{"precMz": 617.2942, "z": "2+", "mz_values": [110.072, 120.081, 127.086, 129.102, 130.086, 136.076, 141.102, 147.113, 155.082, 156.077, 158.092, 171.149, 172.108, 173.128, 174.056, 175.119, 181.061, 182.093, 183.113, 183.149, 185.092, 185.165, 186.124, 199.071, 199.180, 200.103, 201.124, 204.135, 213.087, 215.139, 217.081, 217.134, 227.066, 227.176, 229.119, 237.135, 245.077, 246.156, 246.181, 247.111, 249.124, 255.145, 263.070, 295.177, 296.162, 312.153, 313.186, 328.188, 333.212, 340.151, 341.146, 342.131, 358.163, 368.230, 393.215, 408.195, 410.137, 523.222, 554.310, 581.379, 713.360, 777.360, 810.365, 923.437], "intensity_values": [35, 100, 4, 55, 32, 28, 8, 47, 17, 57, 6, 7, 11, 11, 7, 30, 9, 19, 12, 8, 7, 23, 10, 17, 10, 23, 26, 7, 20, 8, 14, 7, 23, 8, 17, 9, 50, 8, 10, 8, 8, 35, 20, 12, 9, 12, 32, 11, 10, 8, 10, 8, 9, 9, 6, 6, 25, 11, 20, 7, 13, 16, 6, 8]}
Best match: EDLVDM(+15.99)FIVH
ID confidence: 99%
Monoisotopic mass: 1232.5747 Da | Intensity explained: 38% | Bonds covered: 6 of 9 | Measured neutral mass: 1232.574 Da | Termini: one end was not made by the enzyme | Order not fixed by the main ion series: E1-D2, D5-F7
Explained peaks:
* 110.072 = immonium H
* 120.081 = immonium F
* 156.077 = y1+
* 217.081 = a2+
* 227.066 = b2-H2O+
* 237.135 = y2-H2O+
* 245.077 = b2+
* 255.145 = y2+
* 328.188 = internal DLV
* 340.151 = b3-H2O+
* 358.163 = b3+
* 368.230 = y3+
* 408.195 = internal M(+15.99)FI
* 410.137 = internal DM(+15.99)F
* 523.222 = internal DM(+15.99)FI
* 713.360 = y6-CH4SO+
* 777.360 = y6+

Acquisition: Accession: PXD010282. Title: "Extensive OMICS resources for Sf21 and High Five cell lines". The study's record names Spodoptera frugiperda and Trichoplusia ni. Sample details: strain: Sf21; material: cells; extract: tryptic peptides, high pH reversed-phase prefractionated; method: MaxQuant Andromeda peak list, HCD FTMS. Digestion: trypsin. The peak lists were processed by MaxQuant, which moves fragments of known charge to their 1+ m/z.